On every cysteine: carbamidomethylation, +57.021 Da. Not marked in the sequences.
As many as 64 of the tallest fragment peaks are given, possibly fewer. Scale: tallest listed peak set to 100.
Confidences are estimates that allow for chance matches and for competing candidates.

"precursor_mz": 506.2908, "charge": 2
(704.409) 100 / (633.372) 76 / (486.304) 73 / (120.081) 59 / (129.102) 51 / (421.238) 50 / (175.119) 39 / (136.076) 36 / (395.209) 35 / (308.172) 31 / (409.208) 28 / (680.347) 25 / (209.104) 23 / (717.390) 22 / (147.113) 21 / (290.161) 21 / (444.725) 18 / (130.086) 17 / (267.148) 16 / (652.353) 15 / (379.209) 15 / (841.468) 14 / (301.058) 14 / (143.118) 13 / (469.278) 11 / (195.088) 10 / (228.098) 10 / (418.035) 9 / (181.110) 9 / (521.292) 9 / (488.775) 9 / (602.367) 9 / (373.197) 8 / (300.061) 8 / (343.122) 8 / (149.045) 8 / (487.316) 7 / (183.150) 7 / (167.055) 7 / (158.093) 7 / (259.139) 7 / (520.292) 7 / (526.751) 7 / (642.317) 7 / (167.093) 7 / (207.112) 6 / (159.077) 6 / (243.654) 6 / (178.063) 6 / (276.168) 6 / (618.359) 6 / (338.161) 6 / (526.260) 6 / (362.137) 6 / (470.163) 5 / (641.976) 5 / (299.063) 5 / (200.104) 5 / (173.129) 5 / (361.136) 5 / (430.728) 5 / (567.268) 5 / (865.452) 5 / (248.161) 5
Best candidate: GLHAFPITR
Certainty: 0.99
Modifications: none
Error: +0.9 ppm
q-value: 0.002
Termini: one end was not made by the enzyme
Stretches of unproven order: G1-L2, P6-I7
Annotated peaks: y6 704.409, y5 633.372, y4 486.304, imm F 120.081, y7^2+ 421.238, y1 175.119, b3 308.172, int HA 209.104, b3-H2O 290.161, b4 379.209, y7 841.468, a2 143.118, y4-NH3 469.278, int HA-CO 181.110, y1-NH3 158.093, y2-NH3 259.139, y4^2+ 243.654, y2 276.168

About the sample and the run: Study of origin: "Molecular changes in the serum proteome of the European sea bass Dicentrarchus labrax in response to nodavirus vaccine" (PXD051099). Taxon: Dicentrarchus labrax. Sample conditions: material: blood serum. The protease here was trypsin. Tandem mass spectra were obtained on Orbitrap Exploris 480.